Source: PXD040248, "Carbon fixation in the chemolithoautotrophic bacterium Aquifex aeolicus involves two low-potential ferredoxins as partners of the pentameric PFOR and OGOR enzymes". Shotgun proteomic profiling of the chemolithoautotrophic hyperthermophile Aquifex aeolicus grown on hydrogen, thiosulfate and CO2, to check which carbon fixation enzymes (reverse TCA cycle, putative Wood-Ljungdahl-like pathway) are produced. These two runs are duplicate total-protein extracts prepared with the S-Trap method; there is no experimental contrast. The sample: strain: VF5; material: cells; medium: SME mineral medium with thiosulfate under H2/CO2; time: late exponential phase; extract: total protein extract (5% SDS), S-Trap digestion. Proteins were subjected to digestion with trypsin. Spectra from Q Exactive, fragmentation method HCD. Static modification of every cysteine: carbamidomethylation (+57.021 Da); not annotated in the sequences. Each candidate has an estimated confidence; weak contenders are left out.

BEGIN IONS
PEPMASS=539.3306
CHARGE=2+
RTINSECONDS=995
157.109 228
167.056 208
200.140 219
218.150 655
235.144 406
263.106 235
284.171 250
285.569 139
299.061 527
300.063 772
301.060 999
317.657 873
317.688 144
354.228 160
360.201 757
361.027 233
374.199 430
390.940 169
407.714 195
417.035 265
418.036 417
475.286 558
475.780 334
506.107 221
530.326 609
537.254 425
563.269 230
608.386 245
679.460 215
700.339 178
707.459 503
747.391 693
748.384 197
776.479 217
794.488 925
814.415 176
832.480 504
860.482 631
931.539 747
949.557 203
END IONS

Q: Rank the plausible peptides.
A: RPQIIVSHK
Confidence: near certain
Other possibilities: nothing close

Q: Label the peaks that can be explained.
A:
284.171 → y2+
354.228 → b6++
530.326 → prec-H2O++
608.386 → b5+
679.460 → a6+
707.459 → b6+
776.479 → b7-H2O+
794.488 → b7+
931.539 → b8+

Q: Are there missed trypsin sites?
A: Zero.